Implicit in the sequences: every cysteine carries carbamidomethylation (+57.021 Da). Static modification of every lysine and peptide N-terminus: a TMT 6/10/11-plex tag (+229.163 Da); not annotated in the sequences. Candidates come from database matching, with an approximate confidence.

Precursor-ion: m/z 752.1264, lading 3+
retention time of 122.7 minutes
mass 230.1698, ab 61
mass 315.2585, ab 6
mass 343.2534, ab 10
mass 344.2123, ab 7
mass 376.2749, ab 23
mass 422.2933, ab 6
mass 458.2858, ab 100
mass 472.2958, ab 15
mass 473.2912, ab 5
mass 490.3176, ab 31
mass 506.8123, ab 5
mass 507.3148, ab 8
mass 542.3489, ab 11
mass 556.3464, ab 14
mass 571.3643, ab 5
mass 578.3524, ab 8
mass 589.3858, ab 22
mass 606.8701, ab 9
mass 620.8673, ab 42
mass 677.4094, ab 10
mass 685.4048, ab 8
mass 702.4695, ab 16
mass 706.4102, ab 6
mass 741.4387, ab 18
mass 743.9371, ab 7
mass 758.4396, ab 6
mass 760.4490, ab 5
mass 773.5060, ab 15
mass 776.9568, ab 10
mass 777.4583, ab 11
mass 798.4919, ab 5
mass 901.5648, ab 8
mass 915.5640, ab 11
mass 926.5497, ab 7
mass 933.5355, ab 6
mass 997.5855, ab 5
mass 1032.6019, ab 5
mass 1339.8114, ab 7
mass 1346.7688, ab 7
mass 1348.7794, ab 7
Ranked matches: {"NVKDPVEIQALVNK": "almost certain"}
Modifications: only the fixed ones; Precursor mass error: -4.0 ppm; Cleavages seen: 11 of 13
Assignments: 376.2749 y1, 490.3176 y2, 589.3858 y3, 702.4695 y4, 773.5060 y5, 901.5648 y6, 1339.8114 y10, 344.2123 b1, 915.5640 b4, 458.2858 b4^2+, 506.8123 b5^2+, 556.3464 b6^2+, 620.8673 b7^2+, 677.4094 b8^2+, 741.4387 b9^2+, 776.9568 b10^2+, 473.2912 y2-17, 230.1698 cleaved tag, 777.4583 b10^2+ 13C
Probably mixed in: LEVNLQAMK, 2+, precursor 752.45. Ions: 472.2958 b2, 507.3148 y2, 571.3643 b3, 578.3524 y3, 685.4048 b4, 706.4102 y4, 798.4919 b5, 926.5497 b6, 933.5355 y6, 997.5855 b7, 1032.6019 y7

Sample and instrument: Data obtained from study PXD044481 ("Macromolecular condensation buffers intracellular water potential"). The sample under study is from Mus musculus. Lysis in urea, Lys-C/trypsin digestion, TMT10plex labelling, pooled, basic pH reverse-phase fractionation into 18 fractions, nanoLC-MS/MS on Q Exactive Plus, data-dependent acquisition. Sample conditions: material: primary lung fibroblasts; tmt channels: control, hypoosmotic, hyperosmotic, low temperature, high temperature (duplicates) mixed in one run. Digestion enzyme: trypsin. Fragmentation was carried out by HCD.